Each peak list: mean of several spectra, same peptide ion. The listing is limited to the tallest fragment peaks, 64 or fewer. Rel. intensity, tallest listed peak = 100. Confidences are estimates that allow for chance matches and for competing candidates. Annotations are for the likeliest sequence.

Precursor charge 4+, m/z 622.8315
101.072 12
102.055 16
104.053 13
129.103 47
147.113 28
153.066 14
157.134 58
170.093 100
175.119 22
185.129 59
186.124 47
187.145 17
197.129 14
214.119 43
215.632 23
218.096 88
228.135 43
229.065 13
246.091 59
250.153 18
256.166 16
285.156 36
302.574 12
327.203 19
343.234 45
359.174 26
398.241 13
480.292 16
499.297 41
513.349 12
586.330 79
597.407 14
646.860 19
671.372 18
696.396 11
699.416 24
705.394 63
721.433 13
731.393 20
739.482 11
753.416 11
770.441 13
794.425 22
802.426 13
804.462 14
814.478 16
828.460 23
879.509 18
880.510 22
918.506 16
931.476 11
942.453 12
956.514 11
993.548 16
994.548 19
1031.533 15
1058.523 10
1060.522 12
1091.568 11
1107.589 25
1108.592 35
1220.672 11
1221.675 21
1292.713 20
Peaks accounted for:
175.119: y1
499.297: y4
250.153: y4 2+
586.330: y5
699.416: y6
828.460: y7
671.372: b7
770.441: b8
956.514: b10
285.156: y5-NH3 2+
753.416: b8-NH3
101.072: imm(Q)
102.055: imm(E)
Candidate: KTVVADGVGQ[Deamidated]GYKEVQEISPNLR (70%); KTVVADGVGQGYKEVQ[Deamidated]EISPNLR (20%)
Source protein: UPF0325 protein YaeH (yaeH, P62768); Location: 55-77; Protein's organism: Escherichia coli

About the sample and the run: The sample analysed here came from Escherichia coli. Ion dissociation was performed by HCD.